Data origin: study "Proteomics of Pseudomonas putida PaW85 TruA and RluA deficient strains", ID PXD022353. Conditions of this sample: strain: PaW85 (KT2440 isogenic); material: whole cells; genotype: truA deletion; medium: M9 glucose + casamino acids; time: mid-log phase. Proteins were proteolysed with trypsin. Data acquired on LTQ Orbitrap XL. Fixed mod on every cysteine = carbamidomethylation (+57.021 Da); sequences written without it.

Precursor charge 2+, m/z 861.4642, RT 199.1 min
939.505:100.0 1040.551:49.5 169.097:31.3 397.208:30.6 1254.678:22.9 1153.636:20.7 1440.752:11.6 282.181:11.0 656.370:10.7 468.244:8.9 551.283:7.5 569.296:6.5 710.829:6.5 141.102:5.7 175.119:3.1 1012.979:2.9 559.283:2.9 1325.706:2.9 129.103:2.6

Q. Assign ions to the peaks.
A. a2 at 141.102, b2 at 169.097, y1 at 175.119, b3 at 282.181, b4 at 397.208, b5 at 468.244, b6-18 at 551.283, b6 at 569.296, y6 at 656.370, y8 at 939.505, y9 at 1040.551, y10 at 1153.636, y11 at 1254.678, y12 at 1325.706, y13 at 1440.752

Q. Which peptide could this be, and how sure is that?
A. PALDATLTPWPELAAR (confident, 99%)